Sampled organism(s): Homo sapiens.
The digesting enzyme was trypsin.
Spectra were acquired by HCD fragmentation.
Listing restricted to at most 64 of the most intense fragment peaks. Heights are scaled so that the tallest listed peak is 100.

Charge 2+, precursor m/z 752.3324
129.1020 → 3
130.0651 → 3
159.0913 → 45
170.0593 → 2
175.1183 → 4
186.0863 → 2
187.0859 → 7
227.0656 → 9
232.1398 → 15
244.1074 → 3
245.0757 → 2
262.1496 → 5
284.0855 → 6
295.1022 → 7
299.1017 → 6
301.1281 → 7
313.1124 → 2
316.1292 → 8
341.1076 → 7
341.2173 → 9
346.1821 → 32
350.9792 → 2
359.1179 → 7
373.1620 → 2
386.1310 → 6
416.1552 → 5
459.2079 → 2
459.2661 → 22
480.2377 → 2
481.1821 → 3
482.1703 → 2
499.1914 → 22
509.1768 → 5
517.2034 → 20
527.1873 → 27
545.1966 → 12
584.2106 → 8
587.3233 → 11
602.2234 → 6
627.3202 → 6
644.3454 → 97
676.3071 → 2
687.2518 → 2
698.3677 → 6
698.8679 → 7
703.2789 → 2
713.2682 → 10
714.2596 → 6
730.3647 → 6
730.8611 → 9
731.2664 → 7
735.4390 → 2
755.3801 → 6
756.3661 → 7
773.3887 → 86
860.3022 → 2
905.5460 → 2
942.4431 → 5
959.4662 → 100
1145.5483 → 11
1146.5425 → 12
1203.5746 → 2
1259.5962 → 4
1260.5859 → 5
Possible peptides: {"EDGGWWEGQINGR": "firm, 99%"}
PTMs: none
Molecular formula: C65H90N20O22
Precursor mass error: -2.4 ppm
Bonds covered: 10 of 12
Species: Homo sapiens
Precursor neutral mass: 1502.650 Da
Assigned peaks:
- imm. W, 159.09
- y1, 175.12
- int(GQ), 186.09
- b2-H2O, 227.07
- y2, 232.14
- int(GW), 244.11
- b2, 245.08
- b3-H2O, 284.09
- int(GGW), 301.13
- int(WE), 316.13
- b4-H2O, 341.11
- y3, 346.18
- b4, 359.12
- int(WW), 373.16
- int(DGGW), 416.16
- y4, 459.27
- y8++, 480.24
- a5, 517.20
- b5-H2O, 527.19
- b5, 545.20
- y5, 587.32
- y6-NH3, 627.32
- y6, 644.35
- b6-H2O, 713.27
- y7-H2O, 755.38
- y7-NH3, 756.37
- y7, 773.39
- y8-NH3, 942.44
- y8, 959.47
- y9, 1145.55
- y9 isotope, 1146.54
- y11, 1259.60